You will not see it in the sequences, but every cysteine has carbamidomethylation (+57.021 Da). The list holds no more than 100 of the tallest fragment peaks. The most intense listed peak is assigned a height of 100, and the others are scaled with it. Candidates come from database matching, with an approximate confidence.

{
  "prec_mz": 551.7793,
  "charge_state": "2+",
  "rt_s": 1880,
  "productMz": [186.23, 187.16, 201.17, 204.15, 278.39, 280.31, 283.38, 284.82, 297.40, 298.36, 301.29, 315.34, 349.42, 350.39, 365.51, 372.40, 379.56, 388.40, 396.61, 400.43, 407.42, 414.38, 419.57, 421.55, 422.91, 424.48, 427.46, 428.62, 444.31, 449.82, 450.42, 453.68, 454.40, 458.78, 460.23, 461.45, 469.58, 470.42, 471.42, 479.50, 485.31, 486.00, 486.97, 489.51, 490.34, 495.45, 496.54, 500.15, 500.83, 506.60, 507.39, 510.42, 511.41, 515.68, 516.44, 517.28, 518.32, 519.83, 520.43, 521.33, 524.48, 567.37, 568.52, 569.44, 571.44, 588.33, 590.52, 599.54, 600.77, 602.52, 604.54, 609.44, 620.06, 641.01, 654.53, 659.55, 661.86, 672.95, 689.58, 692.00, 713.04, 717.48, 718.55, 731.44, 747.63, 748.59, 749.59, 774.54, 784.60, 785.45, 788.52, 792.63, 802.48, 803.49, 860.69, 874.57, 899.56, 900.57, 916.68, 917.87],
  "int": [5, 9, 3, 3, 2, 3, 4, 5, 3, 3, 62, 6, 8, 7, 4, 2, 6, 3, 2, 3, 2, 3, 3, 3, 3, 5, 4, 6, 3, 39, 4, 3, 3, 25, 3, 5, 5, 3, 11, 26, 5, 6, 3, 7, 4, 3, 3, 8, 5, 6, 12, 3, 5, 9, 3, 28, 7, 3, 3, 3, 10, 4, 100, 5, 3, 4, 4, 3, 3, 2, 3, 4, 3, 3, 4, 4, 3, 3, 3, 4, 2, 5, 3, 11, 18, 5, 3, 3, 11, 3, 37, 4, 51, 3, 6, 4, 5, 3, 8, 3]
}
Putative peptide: GEQGYPGLPGK
Estimated confidence: 0.99
Modifications: none | Precursor error: -1.3 ppm | Cleavages seen: 8 of 10 | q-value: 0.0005 | Species: Drosophila melanogaster | Residues whose order the peaks leave open: G1-E2, G10-K11
Peak identities:
y6	568.52
y3	301.29
b8	802.48
y8	788.52
b5-H2O	517.28
y9²⁺	458.78
a5	507.39
y5	471.42
y7	731.44
b8-H2O	784.60
b2	187.16
y9	916.68
y2-H2O	186.23
y6 isotope	569.44
y4	414.38
b8 isotope	803.49
y2	204.15
y9 isotope	917.87
y5-NH3	454.40

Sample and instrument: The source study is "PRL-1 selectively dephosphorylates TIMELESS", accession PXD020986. Organism of origin: Drosophila melanogaster. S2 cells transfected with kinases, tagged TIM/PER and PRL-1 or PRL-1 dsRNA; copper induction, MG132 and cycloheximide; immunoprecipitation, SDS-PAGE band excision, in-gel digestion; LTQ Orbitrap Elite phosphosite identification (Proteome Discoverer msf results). Conditions of this sample: strain: S2; material: cells, immunoprecipitated gel band. The peptides result from digestion with trypsin. Data were collected with CID fragmentation on LTQ Orbitrap Elite. MS2 resolution: low (0.5 m/z tolerance).